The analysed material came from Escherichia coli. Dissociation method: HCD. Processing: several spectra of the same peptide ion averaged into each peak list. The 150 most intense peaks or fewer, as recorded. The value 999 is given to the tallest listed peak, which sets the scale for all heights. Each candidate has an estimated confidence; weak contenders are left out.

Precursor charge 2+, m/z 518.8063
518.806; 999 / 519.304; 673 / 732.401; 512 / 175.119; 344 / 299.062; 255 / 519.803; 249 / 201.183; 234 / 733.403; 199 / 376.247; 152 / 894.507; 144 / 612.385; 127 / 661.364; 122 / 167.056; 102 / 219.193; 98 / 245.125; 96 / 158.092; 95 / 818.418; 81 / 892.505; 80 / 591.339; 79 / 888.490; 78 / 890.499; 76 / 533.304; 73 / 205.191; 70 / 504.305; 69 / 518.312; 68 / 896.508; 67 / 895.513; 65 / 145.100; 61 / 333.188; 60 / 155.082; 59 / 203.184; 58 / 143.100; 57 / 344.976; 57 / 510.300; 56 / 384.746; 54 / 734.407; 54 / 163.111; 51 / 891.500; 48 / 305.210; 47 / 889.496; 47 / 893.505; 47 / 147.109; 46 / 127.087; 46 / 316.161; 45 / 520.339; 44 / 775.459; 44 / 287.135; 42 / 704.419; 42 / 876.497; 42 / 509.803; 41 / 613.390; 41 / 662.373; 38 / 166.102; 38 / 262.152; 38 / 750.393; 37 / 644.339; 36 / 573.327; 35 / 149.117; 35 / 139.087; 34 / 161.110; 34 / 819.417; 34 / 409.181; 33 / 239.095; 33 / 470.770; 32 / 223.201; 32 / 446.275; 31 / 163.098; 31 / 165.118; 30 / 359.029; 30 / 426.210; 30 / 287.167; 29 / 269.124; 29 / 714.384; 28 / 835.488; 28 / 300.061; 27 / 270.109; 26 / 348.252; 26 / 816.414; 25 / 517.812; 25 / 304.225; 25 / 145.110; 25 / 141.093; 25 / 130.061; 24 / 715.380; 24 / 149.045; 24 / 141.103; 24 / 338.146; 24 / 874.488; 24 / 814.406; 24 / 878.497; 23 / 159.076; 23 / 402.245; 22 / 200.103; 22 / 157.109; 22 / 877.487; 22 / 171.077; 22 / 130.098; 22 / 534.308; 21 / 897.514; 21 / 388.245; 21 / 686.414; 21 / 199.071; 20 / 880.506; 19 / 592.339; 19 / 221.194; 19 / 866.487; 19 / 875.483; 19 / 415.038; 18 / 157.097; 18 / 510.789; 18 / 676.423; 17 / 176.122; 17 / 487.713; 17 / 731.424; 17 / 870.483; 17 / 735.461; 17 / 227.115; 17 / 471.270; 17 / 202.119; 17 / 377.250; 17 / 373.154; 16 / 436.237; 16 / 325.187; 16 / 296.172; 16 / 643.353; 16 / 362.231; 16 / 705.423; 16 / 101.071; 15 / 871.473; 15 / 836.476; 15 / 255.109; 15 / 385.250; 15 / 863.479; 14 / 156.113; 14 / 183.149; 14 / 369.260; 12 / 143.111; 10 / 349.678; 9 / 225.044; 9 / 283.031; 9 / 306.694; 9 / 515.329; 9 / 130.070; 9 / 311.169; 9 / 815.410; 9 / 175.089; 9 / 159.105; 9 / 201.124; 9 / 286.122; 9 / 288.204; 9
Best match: (itraq8)-AQSLASR
Probability: 99%
Modified residues: an iTRAQ 8-plex tag on the N-terminus
Intensity explained: 43%
Protein match: 7-methyl-GTP pyrophosphatase (yceF, P0A729)
Taxon: Escherichia coli
Residues the ladder does not order: none
Ions assigned: 175.12 y1, 262.15 y2, 333.19 y3, 446.28 y4, 533.30 y5, 661.36 y6, 376.25 b1, 504.31 b2, 591.34 b3, 704.42 b4, 775.46 b5, 157.11 y1-H2O, 158.09 y1-NH3, 245.13 y2-NH3, 316.16 y3-NH3, 643.35 y6-H2O, 644.34 y6-NH3, 573.33 b3-H2O, 686.41 b4-H2O, 348.25 a1, 676.42 a4, 509.80 precursor-H2O++, 510.30 precursor-NH3++, 518.81 precursor++, 101.07 Imm-Q, 305.21 cleaved tag, 176.12 y1 isotope, 377.25 b1 isotope, 519.30 precursor++ isotope, 519.80 precursor++ 2nd isotope, 534.31 y5 isotope, 592.34 b3 isotope, 662.37 y6 isotope, 705.42 b4 isotope